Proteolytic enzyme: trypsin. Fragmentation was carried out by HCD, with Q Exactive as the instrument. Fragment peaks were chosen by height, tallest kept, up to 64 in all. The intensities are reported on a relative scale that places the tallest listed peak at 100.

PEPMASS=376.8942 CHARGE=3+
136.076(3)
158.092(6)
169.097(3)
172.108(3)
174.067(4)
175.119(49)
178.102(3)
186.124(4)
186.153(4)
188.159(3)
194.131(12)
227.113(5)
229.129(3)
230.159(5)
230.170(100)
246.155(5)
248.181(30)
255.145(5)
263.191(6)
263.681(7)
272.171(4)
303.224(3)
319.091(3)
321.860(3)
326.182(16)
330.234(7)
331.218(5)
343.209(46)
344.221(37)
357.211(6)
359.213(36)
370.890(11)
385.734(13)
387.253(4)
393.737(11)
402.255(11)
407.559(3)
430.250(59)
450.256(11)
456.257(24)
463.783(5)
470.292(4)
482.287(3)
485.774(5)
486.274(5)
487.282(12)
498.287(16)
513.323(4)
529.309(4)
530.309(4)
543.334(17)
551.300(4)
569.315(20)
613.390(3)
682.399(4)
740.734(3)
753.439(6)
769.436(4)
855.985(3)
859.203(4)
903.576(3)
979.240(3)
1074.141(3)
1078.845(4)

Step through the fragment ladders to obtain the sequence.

The 3+ precursor at m/z 376.8942 corresponds to a neutral mass of 1127.661 Da.

From a start of water plus a proton (19.018), the y ions read from the C-terminal end:
y1 175.119: +156.101 = R
y2 246.155: +71.036 = A
y3 343.209: +97.054 = P
Whole peptide (MH+) minus the last y ion: 785.46 = an unassigned stretch

With a proton (1.007) as the starting point, the b ladder from the N-terminus reads:
b1 359.213: +358.206 = E with the terminal +229.16
b2 430.250: +71.037 = A
b3 543.334: +113.084 = L/I

b 543.334 plus y 343.209 differs from the neutral mass plus two protons by 243.13 = a gap (could be R + S, in either order)

Partial sequence: [TMT6plex]-EAL(243.13 Da)PAR. Any L could be I.

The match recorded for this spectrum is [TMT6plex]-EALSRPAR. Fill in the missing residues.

SR weighs 243.133, for the gap of 243.13.
Total: 1127.661 Da calculated, 1127.661 Da from the precursor.

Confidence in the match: firm, 99%
Peak labels:
y1	175.119
y2	246.155
y3	343.209
y3++	172.108
y7++	385.734
b1	359.213
b2	430.250
b3	543.334
b5++	393.737
y1-NH3	158.092
y2-NH3	229.129
y3-NH3	326.182
y4-NH3	482.287
y5-NH3	569.315
y6-NH3	682.399
y7-NH3	753.439
b5-NH3	769.436
a1	331.218
a2	402.255
precursor-H2O+++	370.890
int. PA	169.097
whole tag	230.170